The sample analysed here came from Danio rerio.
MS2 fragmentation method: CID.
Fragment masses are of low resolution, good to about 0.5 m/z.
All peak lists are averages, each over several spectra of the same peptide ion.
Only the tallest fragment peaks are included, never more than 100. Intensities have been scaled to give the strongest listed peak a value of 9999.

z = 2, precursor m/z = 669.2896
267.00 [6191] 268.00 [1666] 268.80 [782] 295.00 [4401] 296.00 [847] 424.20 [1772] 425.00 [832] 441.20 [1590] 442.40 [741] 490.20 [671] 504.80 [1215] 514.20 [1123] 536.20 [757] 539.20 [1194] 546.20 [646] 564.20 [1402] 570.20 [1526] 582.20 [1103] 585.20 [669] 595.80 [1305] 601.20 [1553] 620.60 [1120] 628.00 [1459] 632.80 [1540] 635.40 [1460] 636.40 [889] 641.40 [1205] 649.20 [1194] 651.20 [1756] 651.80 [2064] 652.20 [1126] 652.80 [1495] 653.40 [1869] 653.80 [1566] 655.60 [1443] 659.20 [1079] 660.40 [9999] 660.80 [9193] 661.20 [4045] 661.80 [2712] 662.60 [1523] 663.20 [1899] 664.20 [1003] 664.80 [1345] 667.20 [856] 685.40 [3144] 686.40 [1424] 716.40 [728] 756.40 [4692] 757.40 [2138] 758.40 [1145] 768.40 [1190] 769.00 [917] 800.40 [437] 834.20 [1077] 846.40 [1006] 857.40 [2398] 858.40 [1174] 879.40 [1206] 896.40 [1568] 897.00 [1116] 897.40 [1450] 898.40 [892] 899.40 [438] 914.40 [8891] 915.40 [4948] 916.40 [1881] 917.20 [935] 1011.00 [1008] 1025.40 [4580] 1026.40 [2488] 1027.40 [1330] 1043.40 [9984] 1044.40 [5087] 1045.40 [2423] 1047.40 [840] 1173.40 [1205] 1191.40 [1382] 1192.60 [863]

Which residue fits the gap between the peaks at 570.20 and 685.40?
The gap equals 115.20 and corresponds to aspartate (D), which has a residue mass of 115.03.

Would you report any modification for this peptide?
No modification to report.

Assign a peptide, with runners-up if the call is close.
FFEGTADEMYK
ID confidence: 0.99

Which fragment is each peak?
295.00 b2 | 424.20 b3 | 441.20 y3 | 564.20 b5-H2O | 570.20 y4 | 582.20 b5 | 595.80 y10^2 | 653.40 b6 | 660.40 precursor-H2O^2 | 685.40 y5 | 686.40 y5+i | 756.40 y6 | 757.40 y6+i | 768.40 b7 | 857.40 y7 | 858.40 y7+i | 879.40 b8-H2O | 896.40 y8-H2O | 914.40 y8 | 915.40 y8+i | 1043.40 y9 | 1044.40 y9+i | 1173.40 b10-H2O or y10-NH3 | 1191.40 b10 | 1192.60 b10+i